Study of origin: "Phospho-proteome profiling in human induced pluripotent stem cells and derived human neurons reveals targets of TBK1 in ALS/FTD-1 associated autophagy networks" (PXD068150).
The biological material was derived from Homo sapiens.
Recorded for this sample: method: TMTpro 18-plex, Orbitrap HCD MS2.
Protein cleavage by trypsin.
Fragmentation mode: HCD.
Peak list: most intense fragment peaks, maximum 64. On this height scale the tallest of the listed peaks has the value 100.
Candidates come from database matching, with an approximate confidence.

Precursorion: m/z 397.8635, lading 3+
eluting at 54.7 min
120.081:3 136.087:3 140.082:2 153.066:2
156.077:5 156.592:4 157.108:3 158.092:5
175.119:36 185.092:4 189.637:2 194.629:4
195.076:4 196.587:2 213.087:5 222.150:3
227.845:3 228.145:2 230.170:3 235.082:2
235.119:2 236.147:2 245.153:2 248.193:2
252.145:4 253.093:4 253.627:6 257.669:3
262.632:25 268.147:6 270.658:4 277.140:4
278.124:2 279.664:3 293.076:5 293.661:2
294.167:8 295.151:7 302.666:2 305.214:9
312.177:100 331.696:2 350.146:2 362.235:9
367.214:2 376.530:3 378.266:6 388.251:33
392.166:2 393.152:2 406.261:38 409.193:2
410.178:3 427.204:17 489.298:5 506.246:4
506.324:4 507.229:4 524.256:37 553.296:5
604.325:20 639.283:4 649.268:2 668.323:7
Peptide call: [TMTpro]-TM[Oxidation]DPDHR
Chance of being right: 0.99
Modifications: a TMTpro tag on the N-terminus and oxidation on M2
Molecular formula: C42[13C]7H79N13[15N]2O17S
Calculated mass: 1190.5675 Da
Cleavages seen: 6 of 6
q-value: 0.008
Source protein: AP-3 complex subunit beta-1 (AP3B1, O00203)
Taxon: Homo sapiens
Order not shown by the fragments: none
Assignments:
y(2) 312.177
b(1) 406.261
y(4) 524.256
y(1) 175.119
y(4)²⁺ 262.632
b(3)-CH4SO 604.325
y(3) 427.204
cleaved tag 305.214
y(2)-H2O 294.167
b(3) 668.323
y(2)-NH3 295.151
a(1) 378.266
y(4)-H2O²⁺ 253.627
b(2) 553.296
internal DP 213.087
y(1)-NH3 158.092
b(2)-CH4SO 489.298
y(2)²⁺ 156.592
y(5) 639.283
y(4)-H2O 506.246
y(4)-NH3 507.229
internal DP-CO 185.092
internal DH 253.093
y(1)-H2O 157.108
prec-CH4SO³⁺ 376.530
y(3)-NH3 410.178
y(3)-H2O 409.193
internal PDH 350.146